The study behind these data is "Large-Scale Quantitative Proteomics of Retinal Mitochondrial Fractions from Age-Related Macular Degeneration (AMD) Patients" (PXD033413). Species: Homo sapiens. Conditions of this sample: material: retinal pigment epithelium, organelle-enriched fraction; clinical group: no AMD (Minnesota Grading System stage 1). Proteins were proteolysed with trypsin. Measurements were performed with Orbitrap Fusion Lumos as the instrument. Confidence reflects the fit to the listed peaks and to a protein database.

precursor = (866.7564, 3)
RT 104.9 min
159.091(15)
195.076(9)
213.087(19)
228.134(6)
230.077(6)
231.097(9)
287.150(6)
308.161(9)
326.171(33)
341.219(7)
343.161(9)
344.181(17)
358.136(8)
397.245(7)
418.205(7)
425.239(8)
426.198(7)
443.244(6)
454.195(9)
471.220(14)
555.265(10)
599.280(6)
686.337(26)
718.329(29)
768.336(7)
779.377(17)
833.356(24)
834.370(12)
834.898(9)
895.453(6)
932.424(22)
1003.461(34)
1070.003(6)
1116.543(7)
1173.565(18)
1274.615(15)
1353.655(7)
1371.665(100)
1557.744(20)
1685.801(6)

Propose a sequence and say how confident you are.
{"ETLVQDNIQWPTGLAVDYHNER": "99%"}

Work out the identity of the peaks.
  1371.665 y12
  1003.461 y8
  326.171 b3-H2O
  718.329 y5
  686.337 b6
  833.356 y6
  932.424 y7
  1557.744 y13
  213.087 b2-H2O
  1173.565 y10
  779.377 y13^2
  344.181 b3
  159.091 imm W
  1274.615 y11
  471.220 int QDNI
  555.265 y4
  834.898 y14-NH3^2
  231.097 b2
  343.161 int VQD
  358.136 int QDN
  425.239 b4-H2O
  1116.543 y9
  418.205 y3
  341.219 int LVQ
  1353.655 y12-H2O
  1070.003 y18-NH3^2
  228.134 int VQ
  895.453 b8-H2O
  230.077 int DN
  1685.801 y14

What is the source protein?
Prolow-density lipoprotein receptor-related protein 1 (LRP1, Q07954), residues 4037 to 4058.

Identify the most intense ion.
Peak m/z 1371.665 -> y12: the last 12 residues (PTGLAVDYHNER), charge 1+.

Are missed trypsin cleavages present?
Zero.